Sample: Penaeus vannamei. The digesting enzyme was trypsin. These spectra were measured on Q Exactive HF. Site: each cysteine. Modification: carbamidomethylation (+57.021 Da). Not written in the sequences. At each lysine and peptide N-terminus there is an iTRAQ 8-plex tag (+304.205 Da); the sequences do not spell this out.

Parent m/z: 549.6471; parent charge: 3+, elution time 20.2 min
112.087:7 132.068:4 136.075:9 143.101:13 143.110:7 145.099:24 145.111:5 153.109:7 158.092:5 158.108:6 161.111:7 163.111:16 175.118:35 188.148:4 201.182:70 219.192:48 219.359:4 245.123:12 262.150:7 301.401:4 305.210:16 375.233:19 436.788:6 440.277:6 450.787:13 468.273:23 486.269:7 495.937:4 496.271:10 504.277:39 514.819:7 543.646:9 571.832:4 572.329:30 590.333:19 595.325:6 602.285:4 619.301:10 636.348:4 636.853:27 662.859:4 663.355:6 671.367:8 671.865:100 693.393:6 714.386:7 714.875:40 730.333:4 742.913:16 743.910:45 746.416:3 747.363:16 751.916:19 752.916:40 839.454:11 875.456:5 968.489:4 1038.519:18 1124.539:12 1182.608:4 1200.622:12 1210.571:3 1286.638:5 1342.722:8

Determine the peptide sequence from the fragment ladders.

The precursor's neutral mass is 1645.919 Da, given m/z 549.6471 and charge 3+.

y series | from C-terminus | start H2O + H+ (19.018):
y1 175.118: +156.100 = R
y2 262.150: +87.032 = S
y3 375.233: +113.083 = L/I
y4 504.277: +129.044 = E
y5 619.301: +115.024 = D
y6 747.363: +128.062 = Q
Step from the final y ion to the whole peptide (MH+): 899.56 = a gap that fits K(+304.21) + Y, after taking off the terminal +304.21 (order open)

Combined: (899.56 Da)QDELSR. These steps give only the mass of each gap. Read L as L or I.

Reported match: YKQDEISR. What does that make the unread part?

[iTRAQ8plex]-YK[iTRAQ8plex] weighs 899.569, for the gap of 899.56.
Peptide mass: 1645.925 Da (calculated).

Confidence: secure
Peak annotations: y1 +R 175.118; y2 +S 262.150; y3 +I 375.233; y4 +E 504.277; y5 +D 619.301; y6 +Q 747.363; y7(2+) +K 590.333; b1 +Y 468.273; b2(2+) +K 450.787; b3(2+) +Q 514.819; b4(2+) +D 572.329; b5(2+) +E 636.853; b6(2+) +I 693.393; y1-17 158.092; y2-17 245.123; y4-18 486.269; y6-17 730.333; a1 440.277; prec-18(3+) 543.646; immonium R-17 112.087; immonium Y 136.075; cleaved tag 305.210